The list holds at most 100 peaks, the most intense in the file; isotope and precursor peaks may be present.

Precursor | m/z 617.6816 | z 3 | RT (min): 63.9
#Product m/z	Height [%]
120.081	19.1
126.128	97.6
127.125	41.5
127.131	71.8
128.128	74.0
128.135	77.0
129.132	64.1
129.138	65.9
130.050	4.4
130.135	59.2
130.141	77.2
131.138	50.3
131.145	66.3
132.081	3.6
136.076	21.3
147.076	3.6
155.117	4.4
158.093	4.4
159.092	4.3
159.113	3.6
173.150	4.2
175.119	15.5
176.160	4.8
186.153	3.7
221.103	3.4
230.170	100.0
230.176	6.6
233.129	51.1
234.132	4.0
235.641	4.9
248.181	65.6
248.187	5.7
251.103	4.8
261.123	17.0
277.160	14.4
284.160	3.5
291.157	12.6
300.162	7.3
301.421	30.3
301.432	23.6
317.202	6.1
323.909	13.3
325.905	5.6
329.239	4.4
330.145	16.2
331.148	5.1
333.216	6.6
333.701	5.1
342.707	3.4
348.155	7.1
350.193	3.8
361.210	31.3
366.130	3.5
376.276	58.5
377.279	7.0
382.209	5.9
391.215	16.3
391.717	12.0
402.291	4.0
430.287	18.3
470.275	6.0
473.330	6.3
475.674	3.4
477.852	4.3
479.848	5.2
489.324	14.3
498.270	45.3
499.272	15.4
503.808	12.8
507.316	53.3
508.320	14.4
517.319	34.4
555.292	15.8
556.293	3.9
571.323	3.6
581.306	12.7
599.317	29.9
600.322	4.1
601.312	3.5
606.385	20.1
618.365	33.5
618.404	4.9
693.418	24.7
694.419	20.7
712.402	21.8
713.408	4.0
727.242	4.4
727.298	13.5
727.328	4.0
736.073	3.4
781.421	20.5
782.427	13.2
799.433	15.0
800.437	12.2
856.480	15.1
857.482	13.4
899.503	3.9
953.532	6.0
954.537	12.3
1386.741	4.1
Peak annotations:
- y1, 376.276
- y2, 507.316
- y3, 606.385
- y4, 693.418
- y5, 856.480
- y6, 953.532
- b1, 361.210
- b2, 498.270
- b3, 599.317
- b3²⁺, 300.162
- b4, 712.402
- b5, 799.433
- b3-H2O, 581.306
- b3-H2O²⁺, 291.157
- b5-H2O, 781.421
- b5-H2O²⁺, 391.215
- a1, 333.216
- a2, 470.275
- a3, 571.323
- SVP internal, 284.160
- PYS-H2O internal, 330.145
- PYS internal, 348.155
- imm Y, 136.076
- cleaved tag, 230.170
- reporter, 126.128
- reporter, 127.125
- reporter, 127.131
- reporter, 128.128
- reporter, 128.135
- reporter, 129.132
- reporter, 129.138
- reporter, 130.135
- reporter, 130.141
- reporter, 131.138
- reporter, 131.145
- PYS-H2O internal isotope, 331.148
- y1 isotope, 377.279
- b5-H2O²⁺ isotope, 391.717
- b2 isotope, 499.272
- y2 isotope, 508.320
- b3 isotope, 600.322
- y4 isotope, 694.419
- b4 isotope, 713.408
- b5-H2O isotope, 782.427
- b5 isotope, 800.437
- y5 isotope, 857.482
Putative IDs:
- [TMT6plex]-MHTISVPYSVMK[TMT6plex] (prob. 99%)
Modifications: a TMT 6/10/11-plex tag on the N-terminus and a TMT 6/10/11-plex tag on K12; Formula: C78[13C]8H141N17[15N]2O21S2; Theoretical neutral mass: 1850.0200 Da; Error: +1.6 ppm; Explained intensity: 71%; Cleavages seen: 11 of 11; Protein match: Disco-interacting protein 2 homolog B (Dip2b, Q3UH60); Position in protein: 577-588; Precursor neutral mass: 1850.023 Da

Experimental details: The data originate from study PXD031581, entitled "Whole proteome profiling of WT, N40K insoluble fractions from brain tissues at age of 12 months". Species: Mus musculus. Sample conditions: run type: fraction series; material: hippocampus; time: 12 months of age; extract: RIPA-insoluble fraction (8 M urea, 2% SDS); tmt mix: wild type and N40K transgenic; fraction: 33. The protease used was trypsin. Tandem mass spectra were obtained on Q Exactive HF by means of HCD fragmentation.